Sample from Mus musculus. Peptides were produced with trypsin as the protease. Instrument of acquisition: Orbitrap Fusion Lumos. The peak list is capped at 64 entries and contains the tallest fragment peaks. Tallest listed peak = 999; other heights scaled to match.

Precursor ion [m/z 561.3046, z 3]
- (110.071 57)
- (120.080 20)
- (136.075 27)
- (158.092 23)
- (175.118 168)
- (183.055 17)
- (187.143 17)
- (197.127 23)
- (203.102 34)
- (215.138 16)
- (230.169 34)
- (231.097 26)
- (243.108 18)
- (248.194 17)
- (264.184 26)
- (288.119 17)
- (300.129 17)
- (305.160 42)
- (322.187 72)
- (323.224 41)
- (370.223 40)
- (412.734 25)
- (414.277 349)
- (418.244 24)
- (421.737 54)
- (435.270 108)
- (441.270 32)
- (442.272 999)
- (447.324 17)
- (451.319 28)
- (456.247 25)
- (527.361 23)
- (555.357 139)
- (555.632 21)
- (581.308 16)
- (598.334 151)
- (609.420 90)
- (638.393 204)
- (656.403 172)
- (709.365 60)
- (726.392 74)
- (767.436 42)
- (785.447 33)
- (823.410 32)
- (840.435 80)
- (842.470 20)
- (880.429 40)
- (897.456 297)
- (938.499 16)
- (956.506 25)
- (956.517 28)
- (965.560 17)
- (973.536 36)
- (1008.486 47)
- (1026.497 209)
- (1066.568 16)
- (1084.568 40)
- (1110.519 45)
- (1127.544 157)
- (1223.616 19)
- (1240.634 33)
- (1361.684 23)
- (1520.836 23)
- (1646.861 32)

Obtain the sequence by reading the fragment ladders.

Precursor m/z = 561.3046, charge = 3+, neutral mass = 1680.892 Da.

The y series is read from the C-terminus and starts from water plus a proton (19.018):
y1 175.118: +156.100 = R
y2 322.187: +147.069 = F
y3 435.270: +113.083 = L/I
y4 598.334: +163.064 = Y
y5 726.392: +128.058 = Q
y6 840.435: +114.043 = N
y7 897.456: +57.021 = G
y8 1026.497: +129.041 = E
y9 1127.544: +101.047 = T
y10 1240.634: +113.090 = L/I
Spacing between the final y ion and MH+: 441.27 = H with the terminal +304.21

b ladder, read from the N-terminal end, beginning with a proton (1.007):
b1 442.272: +441.265 = H with the terminal +304.21
b2 555.357: +113.085 = L/I
b3 656.403: +101.046 = T
b4 785.447: +129.044 = E
b5 842.470: +57.023 = G
b6 956.517: +114.047 = N
b7 1084.568: +128.051 = Q

[TMTpro]-HLTEGNQYLFR is the matched peptide, and its calculated mass is 1680.891 Da. Telling L from I takes more than these masses.

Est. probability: 0.99
Labelled peaks: 110.07 = imm H, 120.08 = imm F, 136.08 = imm Y, 158.09 = y1-NH3, 175.12 = y1, 187.14 = int LT-CO, 197.13 = int LT-H2O, 203.10 = int TE-CO, 215.14 = int LT, 231.10 = int TE, 243.11 = int NQ, 288.12 = int TEG, 300.13 = int GNQ, 305.16 = y2-NH3, 322.19 = y2, 412.73 = b5-H2O^2, 414.28 = a1, 418.24 = y3-NH3, 421.74 = b5^2, 435.27 = y3, 442.27 = b1, 527.36 = a2, 555.36 = b2, 555.63 = prec-NH3^3, 581.31 = y4-NH3, 598.33 = y4, 638.39 = b3-H2O, 656.40 = b3, 709.37 = y5-NH3, 726.39 = y5, 767.44 = b4-H2O, 785.45 = b4, 823.41 = y6-NH3, 840.44 = y6, 842.47 = b5, 880.43 = y7-NH3, 897.46 = y7, 938.50 = b6-H2O, 956.52 = b6, 1008.49 = y8-H2O, 1026.50 = y8, 1084.57 = b7, 1110.52 = y9-NH3, 1127.54 = y9, 1240.63 = y10